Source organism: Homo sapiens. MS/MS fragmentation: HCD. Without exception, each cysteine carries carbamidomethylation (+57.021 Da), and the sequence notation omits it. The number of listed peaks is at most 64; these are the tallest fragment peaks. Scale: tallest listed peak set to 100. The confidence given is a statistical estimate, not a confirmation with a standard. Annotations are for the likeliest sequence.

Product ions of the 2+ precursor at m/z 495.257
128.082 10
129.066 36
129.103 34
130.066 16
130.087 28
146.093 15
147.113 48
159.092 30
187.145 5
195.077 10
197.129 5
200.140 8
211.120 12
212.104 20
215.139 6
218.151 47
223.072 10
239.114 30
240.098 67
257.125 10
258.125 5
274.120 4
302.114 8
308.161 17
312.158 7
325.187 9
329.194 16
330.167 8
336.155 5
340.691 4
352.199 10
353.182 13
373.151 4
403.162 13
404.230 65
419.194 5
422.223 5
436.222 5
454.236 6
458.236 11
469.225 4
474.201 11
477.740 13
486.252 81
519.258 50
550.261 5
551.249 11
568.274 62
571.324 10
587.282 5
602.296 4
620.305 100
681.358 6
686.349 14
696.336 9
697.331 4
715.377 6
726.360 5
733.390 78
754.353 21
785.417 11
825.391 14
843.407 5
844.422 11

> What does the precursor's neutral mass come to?
It comes to 988.499 Da, via (m/z − 1.00728) × 2.

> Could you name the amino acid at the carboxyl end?
K, lysine.

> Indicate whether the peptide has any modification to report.
The answer is no.

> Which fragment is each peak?
- 147.11: y1 +K
- 218.15: y2 +A
- 404.23: y3 +W
- 519.26: y4 +D
- 620.31: y5 +T
- 733.39: y6 +L
- 257.13: b2 +QQ
- 843.41: b7
- 129.10: y1-H2O
- 130.09: y1-NH3
- 200.14: y2-H2O
- 602.30: y5-H2O
- 715.38: y6-H2O
- 844.42: y7-NH3
- 422.22: y7-H2O²⁺
- 239.11: b2-H2O
- 240.10: b2-NH3
- 352.20: b3-H2O
- 353.18: b3-NH3
- 568.27: b5-H2O
- 754.35: b6-H2O
- 825.39: b7-H2O
- 486.25: p-H2O²⁺
- 187.15: internal LT-CO
- 197.13: internal LT-H2O
- 215.14: internal LT
- 258.13: internal WA
- 274.12: internal DW-CO
- 302.11: internal DW
- 312.16: internal LTD-H2O
- 330.17: internal LTD
- 373.15: internal DWA
- 403.16: internal TDW
- 474.20: internal TDWA
- 159.09: Imm-W

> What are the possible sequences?
QQLTDWAK (99%)